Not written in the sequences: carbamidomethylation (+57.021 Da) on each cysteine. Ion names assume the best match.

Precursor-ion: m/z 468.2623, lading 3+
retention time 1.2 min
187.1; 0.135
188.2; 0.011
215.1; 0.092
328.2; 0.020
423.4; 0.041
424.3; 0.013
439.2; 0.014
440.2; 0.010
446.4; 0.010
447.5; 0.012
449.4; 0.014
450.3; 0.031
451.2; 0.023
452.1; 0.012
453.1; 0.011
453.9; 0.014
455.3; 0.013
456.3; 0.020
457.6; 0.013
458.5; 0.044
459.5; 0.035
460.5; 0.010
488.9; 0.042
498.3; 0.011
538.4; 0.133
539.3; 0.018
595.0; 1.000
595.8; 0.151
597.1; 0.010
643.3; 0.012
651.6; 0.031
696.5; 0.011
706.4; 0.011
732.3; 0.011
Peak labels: {"y8++": 488.9, "y9++ +V": 538.4, "y10++ +L": 595.0, "y11++ +L": 651.6, "b2 +TL": 215.1, "b3 +L": 328.2, "a2": 187.1}
Putative peptide: TLLVAYVDMLHK - 0.99
Modifications: none; Molecular formula: C65H107N15O17S; Monoisotopic mass: 1401.7690 Da; Precursor error: -2.8 ppm; Backbone bonds with an ion: 4 of 11

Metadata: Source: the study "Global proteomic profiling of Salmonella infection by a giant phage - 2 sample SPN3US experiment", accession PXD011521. Protease used: trypsin. Instrument = LTQ Orbitrap Velos. The fragment scans are low resolution (about ±0.5 m/z).